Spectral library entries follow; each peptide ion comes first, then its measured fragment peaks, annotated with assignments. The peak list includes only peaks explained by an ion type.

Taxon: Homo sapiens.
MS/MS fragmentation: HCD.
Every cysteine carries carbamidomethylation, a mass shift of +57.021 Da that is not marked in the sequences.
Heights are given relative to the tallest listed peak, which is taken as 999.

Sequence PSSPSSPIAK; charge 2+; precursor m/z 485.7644
129.1025 202 y1-H2O+
130.0865 68 y1-NH3+
147.1129 106 y1+
157.0974 412 a2+
167.0818 452 b2-H2O+
185.0922 396 b2+
201.1239 62 y2-NH3+
218.1513 110 y2+
254.1143 564 b3-H2O+
272.1253 181 b3+
350.2056 198 y7++
384.7185 537 y8-H2O++
428.2859 270 y4+
515.3223 72 y5+
602.3520 207 y6+
699.4066 999 y7+
786.4367 673 y8+
873.4726 928 y9+
Posterior probability: 99%

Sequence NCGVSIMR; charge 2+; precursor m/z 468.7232
157.1097 11 y1-H2O+
158.0933 57 y1-NH3+
173.1297 111 internal-SI-CO
175.1200 247 y1+
201.1246 56 internal-SI
258.0558 36 b2-NH3+
275.0826 24 b2+
289.1345 155 y2-NH3+
306.1613 247 y2+
315.0780 116 b3-NH3+
332.1040 12 b3+
402.2180 11 y3-NH3+
419.2464 158 y3+
488.2693 11 y4-H2O+
489.2564 41 y4-NH3+
506.2789 999 y4+
588.3173 31 y5-NH3+
605.3489 117 y5+
662.3691 224 y6+
Posterior probability: 90%

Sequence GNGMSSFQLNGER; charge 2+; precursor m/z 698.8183
120.0820 82 Imm-F
172.0731 135 b2+
175.1204 116 y1+
211.0835 113 b3-H2O+
229.0939 592 b3+
361.1867 241 y3+
475.2303 398 y4+
588.3159 431 y5+
716.3774 430 y6+
863.4391 267 y7+
950.4750 610 y8+
1037.5105 999 y9+
Posterior probability: 99%

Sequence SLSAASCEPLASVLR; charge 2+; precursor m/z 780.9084
112.0865 34 Imm-R-NH3
115.0866 49 internal-AA-CO
131.0813 52 internal-SA-CO
133.0429 41 Imm-C(cam)
143.0811 42 internal-AA
158.0920 58 y1-NH3+
159.0761 335 internal-SA
173.1283 740 a2+
175.1192 446 y1+
183.1124 41 b2-H2O+
201.1230 511 b2+
211.1451 54 internal-PL
212.1029 104 internal-SAA-H2O
230.1135 157 internal-SAA
240.1338 47 internal-ASV-H2O
248.0702 29 internal-SC
258.1454 31 internal-ASV
270.1441 354 b3-H2O+
271.1747 31 y2-NH3+
282.1804 37 internal-PLA
288.1548 155 b3+
288.2027 124 y2+
317.1452 41 internal-SAAS
341.1825 204 b4-H2O+
359.1952 31 b4+
377.1132 49 internal-SCE
412.2172 56 b5-H2O+
430.2292 32 b5+
474.3025 126 y4+
545.3411 122 y5+
755.4761 999 y7+
884.5172 269 y8+
1044.5487 423 y9+
1113.5695 48 y10-H2O+
1131.5818 769 y10+
1202.6205 340 y11+
1273.6671 59 y12+
Posterior probability: 99%

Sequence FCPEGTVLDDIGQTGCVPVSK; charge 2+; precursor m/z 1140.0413
120.0808 140 Imm-F
234.1440 140 y2+
280.1100 159 a2+
308.1054 377 b2+
430.2644 999 y4+
847.4213 171 y8+
977.4860 103 y19-H2O++
986.4861 857 y19++
1032.5085 555 y10+
1145.5884 125 y11+
1375.6338 550 y13+
1488.7279 345 y14+
1587.7822 120 y15+
1745.8506 135 y17+
1971.9547 126 y19+
Posterior probability: 99%